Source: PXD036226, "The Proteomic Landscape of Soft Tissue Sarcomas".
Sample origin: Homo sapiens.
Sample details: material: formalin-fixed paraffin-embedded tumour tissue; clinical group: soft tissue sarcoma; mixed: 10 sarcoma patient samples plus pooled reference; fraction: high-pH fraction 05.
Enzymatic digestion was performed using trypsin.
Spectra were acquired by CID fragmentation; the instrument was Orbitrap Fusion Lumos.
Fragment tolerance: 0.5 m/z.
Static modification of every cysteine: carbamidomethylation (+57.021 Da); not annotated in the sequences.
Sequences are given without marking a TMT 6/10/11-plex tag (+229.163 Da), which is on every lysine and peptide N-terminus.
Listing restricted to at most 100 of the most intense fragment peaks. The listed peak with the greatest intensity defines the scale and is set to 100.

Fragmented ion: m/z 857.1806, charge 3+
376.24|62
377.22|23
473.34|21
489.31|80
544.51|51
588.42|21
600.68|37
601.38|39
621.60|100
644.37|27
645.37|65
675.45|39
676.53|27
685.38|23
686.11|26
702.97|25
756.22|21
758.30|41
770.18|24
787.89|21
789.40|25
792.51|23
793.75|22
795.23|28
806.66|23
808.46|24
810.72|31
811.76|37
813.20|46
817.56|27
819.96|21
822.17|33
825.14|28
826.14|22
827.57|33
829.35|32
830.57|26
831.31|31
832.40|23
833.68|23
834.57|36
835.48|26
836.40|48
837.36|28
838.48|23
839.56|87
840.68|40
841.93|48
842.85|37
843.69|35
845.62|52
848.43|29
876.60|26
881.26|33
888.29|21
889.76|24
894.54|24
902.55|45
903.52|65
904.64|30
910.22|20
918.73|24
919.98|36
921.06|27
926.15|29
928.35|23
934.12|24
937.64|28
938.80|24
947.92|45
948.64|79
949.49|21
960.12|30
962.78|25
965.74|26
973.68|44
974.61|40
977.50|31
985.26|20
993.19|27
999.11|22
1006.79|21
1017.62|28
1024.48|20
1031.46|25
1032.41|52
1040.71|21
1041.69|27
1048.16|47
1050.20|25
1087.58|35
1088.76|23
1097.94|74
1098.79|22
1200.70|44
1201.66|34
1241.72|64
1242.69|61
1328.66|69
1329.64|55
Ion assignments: 489.31 (y2); 1097.94 (b19^2); 1328.66 (b11); 903.52 (y6); 1241.72 (y9); 376.24 (y1); 1242.69 (y9 isotope); 1329.64 (b11 isotope); 902.55 (b6); 947.92 (b16^2 or y16^2); 1200.70 (b10); 675.45 (y4); 600.68 (b10^2); 834.57 (y14^2); 1087.58 (b9); 1201.66 (b10 isotope); 904.64 (y6 isotope); 789.40 (b5); 1031.46 (y7); 685.38 (y10^2); 1088.76 (b9 isotope); 377.22 (y1 isotope); 588.42 (y3)
Best hit: MISDLIAGGIQPLQN[Deamidated]LSVLK (prob. 95%)
Theoretical neutral mass: 2568.4966 Da
Precursor mass error: +9.1 ppm
Intensity explained: 29%
Backbone bonds with an ion: 11 of 19
Source protein: Maleylacetoacetate isomerase (GSTZ1, O43708)
Taxon: Homo sapiens
Residues the ladder does not order: M1-L5, A7-G9, P12-L13, N15-L16